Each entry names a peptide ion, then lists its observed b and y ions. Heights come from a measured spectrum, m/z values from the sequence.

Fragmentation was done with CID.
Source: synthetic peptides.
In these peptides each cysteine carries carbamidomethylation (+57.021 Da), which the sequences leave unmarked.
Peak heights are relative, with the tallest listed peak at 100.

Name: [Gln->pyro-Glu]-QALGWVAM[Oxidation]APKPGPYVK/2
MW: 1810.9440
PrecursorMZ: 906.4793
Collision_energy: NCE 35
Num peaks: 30
296.160 6 b3
353.182 13 b4
409.245 2 y3
506.297 6 y4
539.261 100 b5
552.299 3 y10(2+)
563.319 4 y5
587.818 9 y11(2+)
637.352 13 y12(2+)
638.330 73 b6
660.372 89 y6
709.367 43 b7
730.392 13 y13(2+)
758.903 11 y14(2+)
783.892 8 b15(2+)
788.466 7 y7
815.445 15 y15(2+)
833.427 1 b16(2+)
850.963 2 y16(2+)
856.402 20 b8
885.519 88 y8
927.439 11 b9
956.556 65 y9
1024.492 1 b10
1103.592 40 y10
1174.629 91 y11
1249.640 1 b12
1273.697 33 y12
1306.661 1 b13
1665.846 6 b16

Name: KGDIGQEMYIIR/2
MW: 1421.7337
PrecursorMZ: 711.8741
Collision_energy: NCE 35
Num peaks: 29
288.203 8 y2
300.161 2 b6(2+)
301.151 19 b3
401.287 8 y3
412.720 6 y6(2+)
414.235 17 b4
430.203 2 b8(2+)
471.256 8 b5
505.260 2 y8(2+)
511.734 6 b9(2+)
561.802 6 y9(2+)
564.350 25 y4
568.276 10 b10(2+)
599.315 21 b6
619.316 10 y10(2+)
624.818 15 b11(2+)
647.827 33 y11(2+)
695.391 60 y5
728.357 8 b7
824.433 42 y6
859.398 12 b8
952.492 21 y7
1009.514 100 y8
1022.461 8 b9
1122.598 52 y9
1135.545 12 b10
1237.625 12 y10
1248.629 23 b11
1294.646 52 y11

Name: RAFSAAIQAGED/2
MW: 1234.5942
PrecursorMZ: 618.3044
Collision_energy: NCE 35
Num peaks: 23
228.146 2 b2
263.087 5 y2
320.109 8 y3
359.206 2 b7(2+)
375.214 2 b3
391.146 27 y4
423.235 3 b8(2+)
458.754 10 b9(2+)
462.246 2 b4
487.264 20 b10(2+)
519.205 45 y5
533.283 11 b5
551.786 100 b11(2+)
604.320 17 b6
632.289 10 y6
703.326 6 y7
717.404 69 b7
774.363 2 y8
845.463 61 b8
861.395 4 y9
916.500 35 b9
973.521 14 b10
1008.463 2 y10

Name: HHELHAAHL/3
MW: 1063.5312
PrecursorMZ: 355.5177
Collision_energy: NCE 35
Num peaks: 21
132.102 17 y1
138.066 3 b2(2+)
259.130 5 b4(2+)
269.161 11 y2
275.125 72 b2
327.659 33 b5(2+)
331.193 100 y6(2+)
340.198 16 y3
363.178 7 b6(2+)
395.714 6 y7(2+)
398.696 24 b7(2+)
404.168 37 b3
411.235 48 y4
464.243 70 y8(2+)
467.226 94 b8(2+)
517.252 20 b4
548.294 10 y5
654.311 2 b5
661.378 3 y6
725.348 3 b6
796.385 7 b7

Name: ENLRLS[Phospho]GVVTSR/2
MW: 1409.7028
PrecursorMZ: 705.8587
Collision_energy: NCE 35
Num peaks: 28
244.093 14 b2
262.151 12 y2
309.682 1 y6(2+)
357.177 3 b3
363.199 27 y3
393.181 3 y7(2+)
397.184 3 b6(2+)
425.695 3 b7(2+)
449.723 3 y8(2+)
462.267 39 y4
475.229 6 b8(2+)
513.278 18 b4
527.774 7 y9(2+)
561.336 5 y5
575.287 13 b10(2+)
584.316 36 y10(2+)
618.357 100 y6
626.362 23 b5
641.337 75 y11(2+)
785.355 21 y7
793.360 3 b6
850.382 3 b7
898.439 8 y8
949.450 6 b8
1048.519 9 b9
1054.541 3 y9
1236.598 4 b11
1281.667 2 y11

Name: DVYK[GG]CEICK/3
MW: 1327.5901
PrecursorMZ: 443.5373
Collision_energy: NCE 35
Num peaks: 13
215.103 13 b2
307.143 1 y2
310.656 1 b4(2+)
355.154 4 y5(2+)
378.166 2 b3
390.671 2 b5(2+)
420.228 4 y3
476.223 8 y6(2+)
549.270 5 y4
557.755 100 y7(2+)
591.750 4 b8(2+)
607.289 3 y8(2+)
709.301 2 y5

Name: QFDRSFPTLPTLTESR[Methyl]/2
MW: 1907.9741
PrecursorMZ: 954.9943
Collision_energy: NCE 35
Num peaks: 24
276.167 6 y2
506.257 3 y4
547.262 3 b4
619.341 2 y5
634.294 3 b5
702.370 2 b12(2+)
720.389 2 y6
759.917 100 y13(2+)
781.363 7 b6
817.441 28 y7
878.416 3 b7
890.965 4 y15(2+)
930.525 9 y8
979.463 2 b8
1031.573 4 y9
1092.547 18 b9
1128.626 32 y10
1275.694 10 y11
1290.648 3 b11
1362.726 18 y12
1403.732 3 b12
1504.779 1 b13
1633.854 22 y14
1720.854 5 b15

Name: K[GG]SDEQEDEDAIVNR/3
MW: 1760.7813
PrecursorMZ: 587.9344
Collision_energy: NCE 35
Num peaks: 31
175.119 1 y1
251.161 2 y4(2+)
286.679 1 y5(2+)
289.162 16 y2
330.177 2 b2
344.193 1 y6(2+)
351.656 2 b5(2+)
388.230 100 y3
408.714 2 y7(2+)
416.178 4 b6(2+)
445.204 2 b3
466.228 4 y8(2+)
473.691 8 b7(2+)
501.314 47 y4
530.749 7 y9(2+)
538.212 19 b8(2+)
572.352 20 y5
574.247 6 b4
595.726 9 b9(2+)
631.244 81 b10(2+)
687.378 79 y6
702.305 8 b5
737.321 24 b12(2+)
760.329 2 y13(2+)
794.342 6 b13(2+)
816.421 5 y7
831.348 8 b6
931.448 3 y8
946.375 4 b7
1075.417 2 b8
1261.481 3 b10

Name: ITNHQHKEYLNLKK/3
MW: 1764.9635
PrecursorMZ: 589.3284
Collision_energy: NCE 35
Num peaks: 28
215.139 4 b2
275.208 2 y2
308.213 2 y5(2+)
388.292 7 y3
389.745 3 y6(2+)
430.230 9 b7(2+)
454.266 1 y7(2+)
466.241 2 b4
494.752 16 b8(2+)
502.335 7 y4
518.313 100 y8(2+)
576.283 12 b9(2+)
615.419 10 y5
632.825 5 b10(2+)
650.872 1 y10(2+)
689.847 18 b11(2+)
719.402 2 y11(2+)
731.358 2 b6
746.389 51 b12(2+)
776.423 40 y12(2+)
778.482 18 y6
810.436 27 b13(2+)
826.947 14 y13(2+)
859.453 1 b7
907.525 8 y7
988.496 1 b8
1151.559 1 b9
1264.643 1 b10

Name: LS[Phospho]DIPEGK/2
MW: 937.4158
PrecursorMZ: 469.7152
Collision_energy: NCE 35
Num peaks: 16
147.113 2 y1
204.134 30 y2
272.160 2 y5(2+)
281.090 6 b2
329.674 1 y6(2+)
333.177 3 y3
396.117 7 b3
413.173 3 y7(2+)
430.230 100 y4
509.201 43 b4
543.314 14 y5
606.253 3 b5
658.341 16 y6
735.296 16 b6
792.318 2 b7
825.339 10 y7

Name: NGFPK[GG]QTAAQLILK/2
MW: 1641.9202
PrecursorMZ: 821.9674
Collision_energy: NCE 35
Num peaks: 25
260.197 3 y2
319.140 8 b3
373.281 1 y3
486.365 4 y4
614.424 4 y5
635.831 2 b11(2+)
658.331 3 b5
662.901 100 y11(2+)
685.461 6 y6
692.373 2 b12(2+)
736.435 14 y12(2+)
748.915 1 b13(2+)
756.498 7 y7
764.946 25 y13(2+)
786.389 4 b6
857.545 8 y8
958.474 1 b8
985.604 7 y9
1029.511 2 b9
1157.570 1 b10
1227.742 4 y10
1270.654 1 b11
1324.795 20 y11
1383.738 4 b12
1496.822 1 b13

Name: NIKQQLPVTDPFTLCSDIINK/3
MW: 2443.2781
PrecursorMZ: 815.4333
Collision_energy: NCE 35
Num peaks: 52
242.648 1 b4(2+)
244.166 2 y4(2+)
261.156 3 y2
345.195 2 y6(2+)
356.229 2 b3
374.240 12 y3
411.745 4 b7(2+)
425.210 2 y7(2+)
461.279 7 b8(2+)
481.752 5 y8(2+)
484.288 12 b4
487.324 11 y4
511.803 4 b9(2+)
532.276 8 y9(2+)
569.317 28 b10(2+)
602.351 9 y5
605.810 6 y10(2+)
612.346 15 b5
617.843 8 b11(2+)
654.337 96 y11(2+)
689.383 34 y6
691.377 19 b12(2+)
711.850 15 y12(2+)
725.430 85 b6
741.901 32 b13(2+)
762.374 25 y13(2+)
798.443 52 b14(2+)
822.483 2 b7
849.413 58 y7
860.435 100 y15(2+)
878.459 27 b15(2+)
916.977 19 y16(2+)
921.552 32 b8
962.498 29 y8
979.488 23 b17(2+)
981.006 8 y17(2+)
1022.599 14 b9
1036.030 32 b18(2+)
1045.035 6 y18(2+)
1063.545 18 y9
1092.572 54 b19(2+)
1109.083 26 y19(2+)
1137.626 54 b10
1149.594 23 b20(2+)
1165.625 3 y20(2+)
1210.614 7 y10
1234.679 4 b11
1307.666 39 y11
1381.747 2 b12
1422.693 12 y12
1482.795 3 b13
1523.741 4 y13

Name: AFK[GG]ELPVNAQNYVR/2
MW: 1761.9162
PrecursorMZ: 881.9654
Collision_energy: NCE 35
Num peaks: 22
437.251 2 y3
461.251 11 b3
551.294 5 y4
590.293 7 b4
679.352 6 y5
703.377 34 b5
750.389 7 y6
772.913 7 y12(2+)
800.430 1 b6
846.447 1 y13(2+)
864.432 13 y7
899.499 5 b7
963.501 2 y8
1013.541 2 b8
1060.553 100 y9
1084.579 3 b9
1173.637 19 y10
1212.637 2 b10
1302.680 15 y11
1326.680 1 b11
1489.743 1 b12
1588.812 2 b13